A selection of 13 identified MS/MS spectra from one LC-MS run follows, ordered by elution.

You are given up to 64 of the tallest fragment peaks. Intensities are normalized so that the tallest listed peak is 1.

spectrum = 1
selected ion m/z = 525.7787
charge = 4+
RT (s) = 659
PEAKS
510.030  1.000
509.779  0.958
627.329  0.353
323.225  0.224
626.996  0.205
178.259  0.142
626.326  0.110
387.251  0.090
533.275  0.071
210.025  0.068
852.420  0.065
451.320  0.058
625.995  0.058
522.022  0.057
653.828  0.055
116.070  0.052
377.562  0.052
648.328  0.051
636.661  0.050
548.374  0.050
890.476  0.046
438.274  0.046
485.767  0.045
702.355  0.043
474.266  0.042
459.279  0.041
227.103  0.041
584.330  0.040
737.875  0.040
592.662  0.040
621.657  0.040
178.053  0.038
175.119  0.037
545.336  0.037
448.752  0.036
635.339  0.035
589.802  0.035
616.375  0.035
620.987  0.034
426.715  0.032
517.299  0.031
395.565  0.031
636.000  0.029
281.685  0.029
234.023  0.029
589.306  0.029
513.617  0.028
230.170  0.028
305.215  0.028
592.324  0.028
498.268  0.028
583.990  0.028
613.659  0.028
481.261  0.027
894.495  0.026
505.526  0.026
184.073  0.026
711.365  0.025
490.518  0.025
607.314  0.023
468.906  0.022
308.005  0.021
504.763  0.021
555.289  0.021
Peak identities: 116.070 is y1; 498.268 is y4; 555.289 is y5; 626.326 is y6; 852.420 is y8; 426.715 is y8^2+; 504.763 is y9^2+; 281.685 is b2^2+; 227.103 is y2-H2O; 545.336 is b2-NH3; 616.375 is b3-NH3; 509.779 is p-CH4SO^4+; 305.215 is intact tag; 510.030 is p-CH4SO^4+ isotope
Putative peptide: [TMTpro]-TRAPQSM[Oxidation]RPEAGPREP
Certainty: 90%

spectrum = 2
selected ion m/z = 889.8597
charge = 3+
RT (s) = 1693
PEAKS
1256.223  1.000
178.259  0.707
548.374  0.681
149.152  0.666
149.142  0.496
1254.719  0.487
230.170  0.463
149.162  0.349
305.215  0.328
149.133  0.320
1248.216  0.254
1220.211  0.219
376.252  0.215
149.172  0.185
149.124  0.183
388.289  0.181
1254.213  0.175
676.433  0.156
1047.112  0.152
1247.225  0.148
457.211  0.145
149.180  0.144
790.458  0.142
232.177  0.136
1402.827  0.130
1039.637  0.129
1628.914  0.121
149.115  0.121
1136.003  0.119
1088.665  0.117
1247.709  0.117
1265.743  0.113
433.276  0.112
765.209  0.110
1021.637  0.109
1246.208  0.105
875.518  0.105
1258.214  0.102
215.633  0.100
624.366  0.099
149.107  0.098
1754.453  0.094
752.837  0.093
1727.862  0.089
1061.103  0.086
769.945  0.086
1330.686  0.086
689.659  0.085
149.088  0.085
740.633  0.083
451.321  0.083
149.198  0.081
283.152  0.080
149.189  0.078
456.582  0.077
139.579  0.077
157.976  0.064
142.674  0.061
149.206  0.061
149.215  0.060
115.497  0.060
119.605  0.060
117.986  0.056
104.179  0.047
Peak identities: 451.321 is y1; 548.374 is y2; 676.433 is y4; 1088.665 is y8; 1402.827 is y11; 376.252 is b1; 433.276 is b2; 1039.637 is b5; 1265.743 is b7; 790.458 is b10^2+; 1021.637 is b5-H2O; 624.366 is b7-H2O^2+; 305.215 is intact tag
Putative peptide: [TMTpro]-AGSSK[TMTpro]PEASRPLTTGAPK[TMTpro]
Certainty: 90%

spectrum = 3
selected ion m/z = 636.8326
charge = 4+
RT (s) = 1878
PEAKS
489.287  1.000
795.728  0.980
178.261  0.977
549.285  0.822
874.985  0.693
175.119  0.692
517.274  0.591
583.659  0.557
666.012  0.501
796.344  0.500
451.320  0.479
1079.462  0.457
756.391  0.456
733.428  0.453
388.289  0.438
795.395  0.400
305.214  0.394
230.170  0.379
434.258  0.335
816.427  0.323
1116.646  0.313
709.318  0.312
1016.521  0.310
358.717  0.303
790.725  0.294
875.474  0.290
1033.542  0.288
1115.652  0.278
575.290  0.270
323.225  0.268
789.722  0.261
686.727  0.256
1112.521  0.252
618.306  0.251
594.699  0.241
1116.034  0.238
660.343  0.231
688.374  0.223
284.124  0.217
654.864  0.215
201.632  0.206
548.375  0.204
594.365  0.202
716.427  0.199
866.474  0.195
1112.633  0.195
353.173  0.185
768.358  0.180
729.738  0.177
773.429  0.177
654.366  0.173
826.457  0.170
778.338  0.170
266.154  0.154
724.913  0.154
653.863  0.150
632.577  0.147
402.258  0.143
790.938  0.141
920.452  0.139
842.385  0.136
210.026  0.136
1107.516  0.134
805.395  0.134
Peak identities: 175.119 is y1; 402.258 is y3; 201.632 is y3^2+; 266.154 is y4^2+; 660.343 is y5; 773.429 is y6; 1033.542 is y8; 517.274 is y8^2+; 733.428 is y9^2+; 489.287 is y9^3+; 790.938 is y10^2+; 826.457 is y11^2+; 874.985 is y12^2+; 583.659 is y12^3+; 666.012 is y14^3+; 434.258 is b1; 549.285 is b2; 709.318 is b3; 796.344 is b4; 1079.462 is b7; 756.391 is b8^2+; 790.725 is b15^3+; 1016.521 is y8-NH3; 724.913 is y9-NH3^2+; 866.474 is y12-NH3^2+; 778.338 is b4-H2O; 632.577 is p-NH3^4+; 284.124 is internal PAD; 716.427 is internal PADK[TMTpro]; 305.214 is intact tag
Putative peptide: [TMTpro]-EDC[Carbamidomethyl]SPADK[TMTpro]PYIEEARR
Certainty: 99%

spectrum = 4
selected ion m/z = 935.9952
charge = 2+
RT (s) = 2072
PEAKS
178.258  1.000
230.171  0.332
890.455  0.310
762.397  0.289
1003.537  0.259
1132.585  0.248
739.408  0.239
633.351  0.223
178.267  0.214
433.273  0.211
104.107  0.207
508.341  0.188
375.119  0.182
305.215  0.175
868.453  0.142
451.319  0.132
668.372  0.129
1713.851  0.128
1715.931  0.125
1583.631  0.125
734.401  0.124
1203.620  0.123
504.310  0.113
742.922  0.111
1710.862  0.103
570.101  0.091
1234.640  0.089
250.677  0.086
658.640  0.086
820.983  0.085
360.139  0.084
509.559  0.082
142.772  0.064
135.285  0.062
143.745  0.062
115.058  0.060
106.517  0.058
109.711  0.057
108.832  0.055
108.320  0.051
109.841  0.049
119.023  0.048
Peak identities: 451.319 is y1; 508.341 is y2; 668.372 is y3; 739.408 is y4; 868.453 is y5; 433.273 is b1; 504.310 is b2; 633.351 is b3; 762.397 is b4; 890.455 is b5; 1003.537 is b6; 1132.585 is b7; 1203.620 is b8; 734.401 is a4; 305.215 is intact tag
Putative peptide: [TMTpro]-QAEEQLEAC[Carbamidomethyl]GK[TMTpro]
Certainty: 99%

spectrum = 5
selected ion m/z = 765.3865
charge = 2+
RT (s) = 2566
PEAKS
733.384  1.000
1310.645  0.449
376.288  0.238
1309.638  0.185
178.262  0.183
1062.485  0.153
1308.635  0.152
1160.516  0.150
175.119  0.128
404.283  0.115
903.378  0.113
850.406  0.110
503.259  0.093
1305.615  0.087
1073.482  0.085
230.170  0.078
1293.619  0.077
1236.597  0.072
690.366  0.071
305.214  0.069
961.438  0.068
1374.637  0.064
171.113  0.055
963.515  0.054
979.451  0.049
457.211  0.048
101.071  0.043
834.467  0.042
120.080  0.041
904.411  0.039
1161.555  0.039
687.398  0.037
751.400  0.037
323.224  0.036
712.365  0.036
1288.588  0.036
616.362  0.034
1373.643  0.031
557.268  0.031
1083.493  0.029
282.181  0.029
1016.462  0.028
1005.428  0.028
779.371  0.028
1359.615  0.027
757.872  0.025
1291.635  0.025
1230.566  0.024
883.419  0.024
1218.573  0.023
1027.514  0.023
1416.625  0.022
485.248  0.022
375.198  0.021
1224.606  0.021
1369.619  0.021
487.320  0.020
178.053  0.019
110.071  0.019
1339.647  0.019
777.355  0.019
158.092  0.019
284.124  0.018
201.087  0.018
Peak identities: 175.119 is y1; 375.198 is y3; 503.259 is y4; 779.371 is y6; 850.406 is y7; 979.451 is y8; 404.283 is b1; 751.400 is b4; 1027.514 is b6; 158.092 is y1-NH3; 485.248 is y4-H2O; 961.438 is y8-H2O; 1062.485 is y9-CH4SO; 487.320 is b2-CH4SO; 616.362 is b3-CH4SO; 687.398 is b4-CH4SO; 733.384 is b4-H2O; 834.467 is b5-CH4SO; 963.515 is b6-CH4SO; 376.288 is a1; 101.071 is immonium Q; 120.080 is immonium F; 305.214 is intact tag
Putative peptide: [TMTpro]-VM[Oxidation]EAFEQAER
Certainty: 99%

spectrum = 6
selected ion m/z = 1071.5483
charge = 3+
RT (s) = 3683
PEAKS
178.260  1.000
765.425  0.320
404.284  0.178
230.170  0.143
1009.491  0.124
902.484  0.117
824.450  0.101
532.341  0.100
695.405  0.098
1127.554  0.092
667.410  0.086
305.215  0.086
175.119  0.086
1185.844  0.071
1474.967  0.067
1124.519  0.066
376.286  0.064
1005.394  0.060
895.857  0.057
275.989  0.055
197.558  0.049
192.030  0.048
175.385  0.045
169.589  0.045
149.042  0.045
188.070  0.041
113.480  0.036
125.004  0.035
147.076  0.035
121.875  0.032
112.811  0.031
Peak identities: 175.119 is y1; 765.425 is y7; 1009.491 is y9; 1124.519 is y10; 404.284 is b1; 532.341 is b2; 695.405 is b3; 824.450 is b4; 1127.554 is b7; 376.286 is a1; 667.410 is a3; 305.215 is intact tag
Putative peptide: [TMTpro]-VQYESSEPADFK[TMTpro]VDEDGTVYAVR
Certainty: 90%

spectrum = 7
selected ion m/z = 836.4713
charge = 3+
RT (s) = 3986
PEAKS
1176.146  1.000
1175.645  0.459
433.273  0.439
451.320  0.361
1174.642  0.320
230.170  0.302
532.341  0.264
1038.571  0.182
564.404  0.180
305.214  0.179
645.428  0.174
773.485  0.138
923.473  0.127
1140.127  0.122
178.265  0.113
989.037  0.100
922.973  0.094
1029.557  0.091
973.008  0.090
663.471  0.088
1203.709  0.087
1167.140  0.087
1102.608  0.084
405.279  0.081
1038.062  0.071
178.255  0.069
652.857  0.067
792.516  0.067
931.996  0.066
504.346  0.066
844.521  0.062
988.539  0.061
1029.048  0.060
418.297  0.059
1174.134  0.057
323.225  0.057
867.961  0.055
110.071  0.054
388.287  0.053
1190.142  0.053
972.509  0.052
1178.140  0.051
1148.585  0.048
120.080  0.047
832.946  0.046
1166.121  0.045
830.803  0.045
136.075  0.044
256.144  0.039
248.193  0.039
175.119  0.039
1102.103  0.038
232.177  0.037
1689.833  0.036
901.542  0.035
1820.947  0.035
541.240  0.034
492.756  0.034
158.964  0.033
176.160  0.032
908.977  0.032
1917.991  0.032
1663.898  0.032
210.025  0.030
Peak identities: 451.320 is y1; 564.404 is y2; 663.471 is y3; 792.516 is y4; 1203.709 is y7; 1663.898 is y11; 867.961 is y12^2+; 931.996 is y13^2+; 988.539 is y14^2+; 433.273 is b1; 532.341 is b2; 645.428 is b3; 773.485 is b4; 844.521 is b5; 901.542 is b6; 652.857 is b9^2+; 922.973 is b13^2+; 972.509 is b14^2+; 1029.048 is b15^2+; 1029.557 is y15-NH3^2+; 405.279 is a1; 504.346 is a2; 830.803 is p-NH3^3+; 541.240 is internal PWQE; 305.214 is intact tag; 923.473 is b13^2+ isotope; 973.008 is b14^2+ isotope; 989.037 is y14^2+ isotope
Putative peptide: [TMTpro]-QVLQAGC[Carbamidomethyl]SRPWQEVLK[TMTpro]
Certainty: 99%

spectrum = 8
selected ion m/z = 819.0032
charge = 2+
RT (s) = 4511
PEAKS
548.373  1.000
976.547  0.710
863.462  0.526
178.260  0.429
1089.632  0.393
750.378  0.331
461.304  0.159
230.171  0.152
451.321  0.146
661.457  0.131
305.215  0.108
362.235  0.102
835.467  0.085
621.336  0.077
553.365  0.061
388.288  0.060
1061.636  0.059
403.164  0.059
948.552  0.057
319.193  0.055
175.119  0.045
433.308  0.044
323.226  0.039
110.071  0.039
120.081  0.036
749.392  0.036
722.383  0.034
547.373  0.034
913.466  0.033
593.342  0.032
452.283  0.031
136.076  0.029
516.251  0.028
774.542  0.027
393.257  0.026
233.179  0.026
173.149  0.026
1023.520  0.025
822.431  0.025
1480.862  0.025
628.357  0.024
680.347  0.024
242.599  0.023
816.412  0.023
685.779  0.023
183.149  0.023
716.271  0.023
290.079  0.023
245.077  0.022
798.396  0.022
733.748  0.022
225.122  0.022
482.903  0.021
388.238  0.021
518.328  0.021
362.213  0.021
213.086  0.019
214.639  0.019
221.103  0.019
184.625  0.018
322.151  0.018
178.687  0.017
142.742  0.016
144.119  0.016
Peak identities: 451.321 is y1; 548.373 is y2; 661.457 is y3; 774.542 is y4; 362.235 is b1; 461.304 is b2; 621.336 is b3; 750.378 is b4; 863.462 is b5; 976.547 is b6; 1089.632 is b7; 433.308 is a2; 593.342 is a3; 722.383 is a4; 835.467 is a5; 948.552 is a6; 1061.636 is a7; 290.079 is internal C[Carbamidomethyl]E; 403.164 is internal C[Carbamidomethyl]EL; 516.251 is internal C[Carbamidomethyl]ELL; 305.215 is intact tag
Putative peptide: [TMTpro]-GVC[Carbamidomethyl]ELLIPK[TMTpro]
Certainty: 99%

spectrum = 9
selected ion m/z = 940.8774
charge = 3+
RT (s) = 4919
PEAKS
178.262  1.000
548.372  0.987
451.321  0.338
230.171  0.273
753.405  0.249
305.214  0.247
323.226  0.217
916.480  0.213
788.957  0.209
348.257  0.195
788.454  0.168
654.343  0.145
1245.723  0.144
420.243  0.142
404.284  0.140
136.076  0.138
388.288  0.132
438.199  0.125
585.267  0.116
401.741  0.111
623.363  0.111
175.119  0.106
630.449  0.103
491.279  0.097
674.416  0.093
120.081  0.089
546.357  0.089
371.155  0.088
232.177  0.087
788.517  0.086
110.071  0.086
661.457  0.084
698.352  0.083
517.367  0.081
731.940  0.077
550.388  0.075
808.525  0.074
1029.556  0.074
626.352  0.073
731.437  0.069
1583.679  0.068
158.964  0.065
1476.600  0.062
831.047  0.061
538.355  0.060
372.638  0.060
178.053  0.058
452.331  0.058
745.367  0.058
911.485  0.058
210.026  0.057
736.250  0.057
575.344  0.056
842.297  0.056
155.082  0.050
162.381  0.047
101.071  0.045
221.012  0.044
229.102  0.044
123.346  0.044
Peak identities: 451.321 is y1; 548.372 is y2; 661.457 is y3; 808.525 is y4; 1245.723 is y8; 623.363 is y8^2+; 420.243 is b1; 491.279 is b2; 654.343 is b3; 753.405 is b4; 916.480 is b5; 1029.556 is b6; 731.437 is b7^2+; 788.454 is b8^2+; 626.352 is a3; 438.199 is internal PPQD; 585.267 is internal PPQDF; 698.352 is internal PPQDFL; 101.071 is immonium Q; 120.081 is immonium F; 136.076 is immonium Y; 305.214 is intact tag; 731.940 is b7^2+ isotope; 788.957 is b8^2+ isotope
Putative peptide: [TMTpro]-DAYVYLK[TMTpro]NPPQDFLPK[TMTpro]
Certainty: 99%

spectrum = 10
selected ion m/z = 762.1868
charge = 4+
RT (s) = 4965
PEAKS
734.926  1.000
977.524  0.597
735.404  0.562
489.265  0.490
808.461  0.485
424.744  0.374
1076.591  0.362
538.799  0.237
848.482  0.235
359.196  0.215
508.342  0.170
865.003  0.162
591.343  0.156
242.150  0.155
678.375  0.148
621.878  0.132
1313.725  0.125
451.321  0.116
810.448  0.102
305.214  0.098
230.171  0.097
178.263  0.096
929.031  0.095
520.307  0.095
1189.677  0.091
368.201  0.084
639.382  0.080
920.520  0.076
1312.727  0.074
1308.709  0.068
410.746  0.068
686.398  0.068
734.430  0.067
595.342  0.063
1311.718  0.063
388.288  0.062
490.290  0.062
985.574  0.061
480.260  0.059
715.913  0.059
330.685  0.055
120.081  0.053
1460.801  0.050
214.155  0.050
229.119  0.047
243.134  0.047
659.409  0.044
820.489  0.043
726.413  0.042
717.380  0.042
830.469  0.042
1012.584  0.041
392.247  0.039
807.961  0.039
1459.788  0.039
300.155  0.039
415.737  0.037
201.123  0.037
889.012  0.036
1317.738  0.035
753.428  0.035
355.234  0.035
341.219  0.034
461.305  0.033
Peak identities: 451.321 is y1; 508.342 is y2; 639.382 is y3; 753.428 is y4; 810.448 is y5; 621.878 is y6^2+; 686.398 is y7^2+; 734.926 is y8^2+; 490.290 is y8^3+; 808.461 is y9^2+; 865.003 is y10^2+; 929.031 is y11^2+; 985.574 is y12^2+; 392.247 is b1; 520.307 is b2; 591.343 is b3; 678.375 is b4; 735.404 is b5; 848.482 is b6; 977.524 is b7; 1076.591 is b8; 1189.677 is b9; 1317.738 is b10; 726.413 is y8-NH3^2+; 920.520 is y11-NH3^2+; 717.380 is b5-H2O; 830.469 is b6-H2O; 820.489 is a6; 201.123 is internal EV-CO; 214.155 is internal IQ-CO; 229.119 is internal EV; 242.150 is internal IQ; 243.134 is internal IE; 300.155 is internal GIE; 341.219 is internal VIQ; 355.234 is internal IQL; 659.409 is internal PEK[TMTpro]; 120.081 is immonium F; 305.214 is intact tag
Putative peptide: [TMTpro]-SQASGIEVIQLFPEK[TMTpro]GNMGK[TMTpro]
Certainty: 99%

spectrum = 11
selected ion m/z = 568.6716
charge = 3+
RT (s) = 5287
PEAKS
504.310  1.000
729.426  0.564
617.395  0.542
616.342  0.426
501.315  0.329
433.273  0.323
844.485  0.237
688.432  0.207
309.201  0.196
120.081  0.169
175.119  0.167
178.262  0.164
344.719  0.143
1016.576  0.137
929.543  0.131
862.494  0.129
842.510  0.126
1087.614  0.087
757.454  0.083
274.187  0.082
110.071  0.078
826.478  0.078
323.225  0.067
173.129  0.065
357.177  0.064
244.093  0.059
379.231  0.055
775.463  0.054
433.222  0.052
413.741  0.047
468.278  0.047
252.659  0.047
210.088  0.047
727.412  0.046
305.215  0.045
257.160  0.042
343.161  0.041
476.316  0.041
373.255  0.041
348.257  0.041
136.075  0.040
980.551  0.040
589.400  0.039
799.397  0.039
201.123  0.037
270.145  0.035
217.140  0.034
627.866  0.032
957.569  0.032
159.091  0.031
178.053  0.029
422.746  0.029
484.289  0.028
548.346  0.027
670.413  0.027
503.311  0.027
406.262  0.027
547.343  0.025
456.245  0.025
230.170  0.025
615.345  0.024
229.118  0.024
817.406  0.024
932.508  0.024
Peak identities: 175.119 is y1; 274.187 is y2; 373.255 is y3; 501.315 is y4; 616.342 is y5; 729.426 is y6; 842.510 is y7; 929.543 is y8; 1016.576 is y9; 1087.614 is y10; 433.273 is b1; 504.310 is b2; 617.395 is b3; 688.432 is b4; 775.463 is b5; 862.494 is b6; 257.160 is y2-NH3; 484.289 is y4-NH3; 757.454 is b5-H2O; 844.485 is b6-H2O; 957.569 is b7-H2O; 476.316 is a2; 589.400 is a3; 173.129 is internal SI-CO; 201.123 is internal SI; 229.118 is internal LD; 244.093 is internal DQ; 343.161 is internal DQV; 357.177 is internal LDQ; 456.245 is internal LDQV; 305.215 is intact tag
Putative peptide: [TMTpro]-QALASSILDQVVR
Certainty: 99%

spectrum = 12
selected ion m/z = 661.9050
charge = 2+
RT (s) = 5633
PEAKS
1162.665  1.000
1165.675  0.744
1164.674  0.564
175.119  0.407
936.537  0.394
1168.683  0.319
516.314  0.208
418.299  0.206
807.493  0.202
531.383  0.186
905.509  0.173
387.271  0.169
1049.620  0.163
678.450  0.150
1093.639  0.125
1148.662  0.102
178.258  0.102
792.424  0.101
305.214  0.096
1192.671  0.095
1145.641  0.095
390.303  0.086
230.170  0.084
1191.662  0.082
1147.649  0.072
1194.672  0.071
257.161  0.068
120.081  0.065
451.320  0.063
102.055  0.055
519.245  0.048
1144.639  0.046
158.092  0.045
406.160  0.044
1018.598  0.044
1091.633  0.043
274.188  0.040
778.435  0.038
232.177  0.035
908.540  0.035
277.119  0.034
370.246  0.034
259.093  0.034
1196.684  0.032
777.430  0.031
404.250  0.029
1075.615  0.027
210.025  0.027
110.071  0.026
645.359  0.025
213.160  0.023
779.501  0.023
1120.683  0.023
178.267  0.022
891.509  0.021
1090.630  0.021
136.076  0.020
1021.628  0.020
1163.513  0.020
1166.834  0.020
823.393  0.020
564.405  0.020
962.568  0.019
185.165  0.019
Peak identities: 175.119 is y1; 274.188 is y2; 387.271 is y3; 516.314 is y4; 645.359 is y5; 792.424 is y6; 905.509 is y7; 418.299 is b1; 531.383 is b2; 678.450 is b3; 807.493 is b4; 936.537 is b5; 1049.620 is b6; 158.092 is y1-NH3; 257.161 is y2-NH3; 370.246 is y3-NH3; 390.303 is a1; 779.501 is a4; 908.540 is a5; 1021.628 is a6; 406.160 is internal FEE; 519.245 is internal LFEE; 102.055 is immonium E; 120.081 is immonium F; 305.214 is intact tag
Putative peptide: [TMTpro]-LLFEELVR
Certainty: 99%

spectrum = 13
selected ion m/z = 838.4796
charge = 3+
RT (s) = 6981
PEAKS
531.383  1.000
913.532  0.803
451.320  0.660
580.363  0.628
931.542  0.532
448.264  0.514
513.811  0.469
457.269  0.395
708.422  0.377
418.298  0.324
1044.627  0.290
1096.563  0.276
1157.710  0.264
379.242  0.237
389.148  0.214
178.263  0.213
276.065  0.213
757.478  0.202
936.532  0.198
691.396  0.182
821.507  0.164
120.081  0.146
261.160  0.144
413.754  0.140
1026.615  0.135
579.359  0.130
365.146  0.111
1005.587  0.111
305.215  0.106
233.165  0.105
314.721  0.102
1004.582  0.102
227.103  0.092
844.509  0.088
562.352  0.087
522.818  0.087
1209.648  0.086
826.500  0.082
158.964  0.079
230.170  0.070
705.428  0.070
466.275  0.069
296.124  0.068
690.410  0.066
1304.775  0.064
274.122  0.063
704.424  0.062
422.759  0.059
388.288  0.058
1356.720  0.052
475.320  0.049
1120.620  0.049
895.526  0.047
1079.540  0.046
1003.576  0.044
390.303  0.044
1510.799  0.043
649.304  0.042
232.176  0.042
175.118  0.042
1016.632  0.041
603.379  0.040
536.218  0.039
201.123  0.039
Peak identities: 451.320 is y1; 580.363 is y2; 708.422 is y3; 821.507 is y4; 936.532 is y5; 1096.563 is y6; 1209.648 is y7; 1356.720 is y8; 418.298 is b1; 531.383 is b2; 757.478 is b4; 844.509 is b5; 931.542 is b6; 1044.627 is b7; 1157.710 is b8; 1304.775 is b9; 562.352 is y2-H2O; 690.410 is y3-H2O; 691.396 is y3-NH3; 1079.540 is y6-NH3; 826.500 is b5-H2O; 913.532 is b6-H2O; 1026.615 is b7-H2O; 390.303 is a1; 1016.632 is a7; 201.123 is internal SI; 227.103 is internal PE; 233.165 is internal LF-CO; 261.160 is internal LF; 274.122 is internal LC[Carbamidomethyl]; 276.065 is internal C[Carbamidomethyl]D; 389.148 is internal LC[Carbamidomethyl]D; 536.218 is internal FLC[Carbamidomethyl]D; 120.081 is immonium F; 305.215 is intact tag
Putative peptide: [TMTpro]-ILPESSILFLC[Carbamidomethyl]DLQEK[TMTpro]
Certainty: 99%

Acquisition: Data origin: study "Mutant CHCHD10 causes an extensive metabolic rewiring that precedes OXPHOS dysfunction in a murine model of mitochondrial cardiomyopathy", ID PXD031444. The sample was sourced from Mus musculus. The study asks how mutant CHCHD10 drives metabolic rewiring and the mitochondrial integrated stress response in the heart before bioenergetic failure. Heart tissue from CHCHD10 knock-in mutant mice and wild-type controls was profiled by proteomics. The sample: material: heart. The proteins had been digested by trypsin. Instrument = Orbitrap Fusion Lumos; fragmentation = HCD.